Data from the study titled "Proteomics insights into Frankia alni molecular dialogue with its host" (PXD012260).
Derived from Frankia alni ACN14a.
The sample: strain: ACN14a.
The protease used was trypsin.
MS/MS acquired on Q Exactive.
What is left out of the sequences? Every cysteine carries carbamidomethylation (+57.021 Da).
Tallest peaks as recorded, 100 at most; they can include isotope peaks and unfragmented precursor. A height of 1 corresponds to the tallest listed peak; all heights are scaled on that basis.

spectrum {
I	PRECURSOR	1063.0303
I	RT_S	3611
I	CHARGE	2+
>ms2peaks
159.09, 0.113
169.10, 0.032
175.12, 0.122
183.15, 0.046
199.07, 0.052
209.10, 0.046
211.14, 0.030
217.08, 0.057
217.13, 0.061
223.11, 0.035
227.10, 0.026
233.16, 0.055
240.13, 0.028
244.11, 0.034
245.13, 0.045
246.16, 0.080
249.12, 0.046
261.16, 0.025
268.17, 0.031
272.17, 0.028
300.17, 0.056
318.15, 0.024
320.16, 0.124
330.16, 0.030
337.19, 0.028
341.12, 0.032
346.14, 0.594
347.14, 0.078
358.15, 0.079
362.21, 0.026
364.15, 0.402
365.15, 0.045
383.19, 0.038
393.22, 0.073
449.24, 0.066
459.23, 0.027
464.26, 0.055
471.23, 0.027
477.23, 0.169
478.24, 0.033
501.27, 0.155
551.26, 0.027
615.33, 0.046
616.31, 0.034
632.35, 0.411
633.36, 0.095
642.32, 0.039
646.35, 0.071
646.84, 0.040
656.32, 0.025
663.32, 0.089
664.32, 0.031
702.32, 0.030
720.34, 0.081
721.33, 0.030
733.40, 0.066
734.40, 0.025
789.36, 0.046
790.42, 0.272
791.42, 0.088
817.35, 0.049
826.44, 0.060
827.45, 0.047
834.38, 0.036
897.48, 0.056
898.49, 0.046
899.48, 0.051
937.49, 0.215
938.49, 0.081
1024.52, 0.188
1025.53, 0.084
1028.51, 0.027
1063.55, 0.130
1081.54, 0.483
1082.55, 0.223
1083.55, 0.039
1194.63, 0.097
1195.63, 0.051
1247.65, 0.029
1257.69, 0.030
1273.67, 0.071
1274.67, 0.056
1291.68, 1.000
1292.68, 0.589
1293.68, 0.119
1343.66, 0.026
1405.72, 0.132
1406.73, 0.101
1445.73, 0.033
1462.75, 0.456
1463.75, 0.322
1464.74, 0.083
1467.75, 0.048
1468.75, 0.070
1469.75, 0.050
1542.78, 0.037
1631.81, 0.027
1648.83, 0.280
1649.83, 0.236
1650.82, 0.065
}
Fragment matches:
175.12  y1
246.16  y2
393.22  y3
464.26  y4
632.35  y6
733.40  y7
790.42  y8
937.49  y9
1024.52  y10
1081.54  y11
1194.63  y12
1291.68  y13
646.35  y13++
1405.72  y14
1462.75  y15
1648.83  y16
217.08  b2
364.15  b3
477.23  b4
663.32  b5
720.34  b6
834.38  b7
615.33  y6-NH3
1273.67  y13-H2O
1445.73  y15-NH3
1631.81  y16-NH3
199.07  b2-H2O
346.14  b3-H2O
459.23  b4-H2O
702.32  b6-H2O
817.35  b7-NH3
449.24  a4
169.10  internal PA
183.15  internal PL-CO
211.14  internal PL
233.16  internal FI-CO
240.13  internal PAA
244.11  internal WG
249.12  internal TF
261.16  internal FI
268.17  internal PLG
300.17  internal IW
358.15  internal WGN
362.21  internal TFI
471.23  internal IWGN
159.09  immonium W
347.14  b3-H2O isotope
478.24  b4 isotope
633.36  y6 isotope
646.84  y13++ isotope
664.32  b5 isotope
734.40  y7 isotope
791.42  y8 isotope
938.49  y9 isotope
1025.53  y10 isotope
1082.55  y11 isotope
1083.55  y11 2nd isotope
1195.63  y12 isotope
1274.67  y13-H2O isotope
1292.68  y13 isotope
1293.68  y13 2nd isotope
1406.73  y14 isotope
1463.75  y15 isotope
1464.74  y15 2nd isotope
1649.83  y16 isotope
1650.82  y16 2nd isotope
Matches:
* DTFIWGNPLGSFGTPAAFAR (confidence 0.99)
PTMs: none | Formula: C100H141N25O27 | Explained intensity: 85% | Bonds covered: 17 of 19 | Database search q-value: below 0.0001 | Source protein: Branched-chain amino acid ABC transporter, amino acid-binding protein (FRAAL3527, Q0RJZ0)
Likely also present: LSELAEFYGVPVGELLPEGSTVAPLEQSPR (3+), giving y2 272.17, y5 616.31, y7 826.44, y8 897.48, y14 1467.75